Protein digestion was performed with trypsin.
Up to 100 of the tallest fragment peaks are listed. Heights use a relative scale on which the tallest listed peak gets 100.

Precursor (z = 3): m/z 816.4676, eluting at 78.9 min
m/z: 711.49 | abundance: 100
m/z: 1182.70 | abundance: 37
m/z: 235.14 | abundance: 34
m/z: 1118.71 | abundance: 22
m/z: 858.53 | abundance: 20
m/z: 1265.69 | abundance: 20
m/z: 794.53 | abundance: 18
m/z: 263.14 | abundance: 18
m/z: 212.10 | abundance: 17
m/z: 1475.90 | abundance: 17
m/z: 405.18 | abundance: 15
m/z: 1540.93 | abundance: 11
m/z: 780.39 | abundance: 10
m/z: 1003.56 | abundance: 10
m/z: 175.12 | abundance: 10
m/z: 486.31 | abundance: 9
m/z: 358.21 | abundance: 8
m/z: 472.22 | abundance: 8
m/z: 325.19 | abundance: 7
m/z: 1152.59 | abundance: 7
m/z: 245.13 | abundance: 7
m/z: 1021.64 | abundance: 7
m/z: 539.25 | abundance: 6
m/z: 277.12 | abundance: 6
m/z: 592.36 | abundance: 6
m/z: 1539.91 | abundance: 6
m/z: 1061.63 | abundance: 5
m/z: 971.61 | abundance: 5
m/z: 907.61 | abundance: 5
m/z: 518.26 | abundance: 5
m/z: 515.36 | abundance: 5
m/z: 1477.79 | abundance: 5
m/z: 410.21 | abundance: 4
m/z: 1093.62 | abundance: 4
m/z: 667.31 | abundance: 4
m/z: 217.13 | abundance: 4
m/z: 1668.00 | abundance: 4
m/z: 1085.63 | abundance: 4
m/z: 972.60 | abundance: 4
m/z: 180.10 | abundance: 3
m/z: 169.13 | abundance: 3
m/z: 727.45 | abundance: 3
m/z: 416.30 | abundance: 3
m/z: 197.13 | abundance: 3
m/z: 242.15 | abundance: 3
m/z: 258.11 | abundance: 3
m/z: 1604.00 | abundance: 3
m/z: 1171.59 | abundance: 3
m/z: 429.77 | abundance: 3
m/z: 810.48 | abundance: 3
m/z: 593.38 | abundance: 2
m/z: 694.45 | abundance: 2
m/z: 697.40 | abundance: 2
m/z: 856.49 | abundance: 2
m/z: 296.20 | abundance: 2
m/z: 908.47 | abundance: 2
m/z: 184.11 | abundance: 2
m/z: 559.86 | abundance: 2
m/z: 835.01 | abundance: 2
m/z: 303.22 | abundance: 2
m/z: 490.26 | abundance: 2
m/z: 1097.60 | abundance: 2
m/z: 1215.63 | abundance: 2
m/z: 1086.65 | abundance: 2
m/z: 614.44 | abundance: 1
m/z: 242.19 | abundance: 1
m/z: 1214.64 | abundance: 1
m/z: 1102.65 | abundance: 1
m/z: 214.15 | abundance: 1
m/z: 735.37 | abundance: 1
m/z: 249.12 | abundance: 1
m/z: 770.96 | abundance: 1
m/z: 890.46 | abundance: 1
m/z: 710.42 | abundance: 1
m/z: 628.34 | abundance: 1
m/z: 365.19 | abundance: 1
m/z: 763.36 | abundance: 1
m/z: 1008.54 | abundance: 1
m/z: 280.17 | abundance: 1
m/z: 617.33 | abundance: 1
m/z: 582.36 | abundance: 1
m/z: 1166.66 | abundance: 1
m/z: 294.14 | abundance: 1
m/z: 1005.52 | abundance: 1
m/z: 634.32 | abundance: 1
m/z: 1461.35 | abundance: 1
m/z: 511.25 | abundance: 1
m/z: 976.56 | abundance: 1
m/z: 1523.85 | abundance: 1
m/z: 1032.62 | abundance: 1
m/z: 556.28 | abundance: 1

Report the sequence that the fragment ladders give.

Precursor m/z = 816.4676, charge = 3+, neutral mass = 2446.381 Da.

From the C-terminus, the y series, with water plus one proton (19.018) as its origin:
y1 175.12: +156.10 = R
y2 303.22: +128.10 = K
y3 416.30: +113.08 = L/I
y4 515.36: +99.06 = V
y5 614.44: +99.08 = V
y6 711.49: +97.05 = P
y7 858.53: +147.04 = M(+15.99)
y8 971.61: +113.08 = L/I
y10 1182.70: +211.09 = a gap consistent with N + P
y? 1539.91: +357.21 = unidentified residues
y? 1668.00: +128.09 = K
Interval from the last y ion to the full peptide (MH+): 779.39 = unidentified residues

In the b series, reading runs from the N-terminus and begins at a proton (1.007):
b2 263.14: +262.13 = a gap consistent with V + Y
b3 410.21: +147.07 = F
b4 539.25: +129.04 = E
b5 667.31: +128.06 = Q
b6 780.39: +113.08 = L/I
b7 908.47: +128.08 = K
b9 1152.59: +244.12 = a gap consistent with F + P, or L/I + M
b10 1265.69: +113.10 = L/I

These singly charged ions give only part of the sequence: <262.13>FEQLK<244.12>L<211.09>LM(+15.99)PVVLKR. Read L as L or I.

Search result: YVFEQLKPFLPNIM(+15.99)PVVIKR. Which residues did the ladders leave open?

Gap 262.13 -> YV (262.132)
Gap 244.12 -> PF (244.121)
Gap 211.09 -> PN (211.096)
Peptide mass: 2446.381 Da (calculated).

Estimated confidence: 0.99
Peak identities: 175.12 (y1), 184.11 (int PN-CO), 197.13 (int PV), 212.10 (int PN), 214.15 (int QL-CO), 235.14 (a2), 242.15 (int QL), 242.19 (int LK), 245.13 (b2-H2O), 249.12 (int FE-CO), 258.11 (int EQ), 263.14 (b2), 277.12 (int FE), 296.20 (int PVV), 303.22 (y2), 325.19 (int LPN), 358.21 (int PFL), 405.18 (int FEQ), 410.21 (b3), 416.30 (y3), 429.77 (y7++), 472.22 (int PNIM(+15.99)), 486.31 (y8++), 511.25 (a4), 515.36 (y4), 518.26 (int FEQL), 539.25 (b4), 614.44 (y5), 667.31 (b5), 694.45 (y6-NH3), 711.49 (y6), 763.36 (b6-NH3), 780.39 (b6), 794.53 (y7-CH4SO), 858.53 (y7), 907.61 (y8-CH4SO), 908.47 (b7), 971.61 (y8), 1085.63 (y9), 1118.71 (y10-CH4SO), 1152.59 (b9), 1182.70 (y10), 1265.69 (b10), 1475.90 (y13-CH4SO), 1539.91 (y13), 1604.00 (y14-CH4SO), 1668.00 (y14)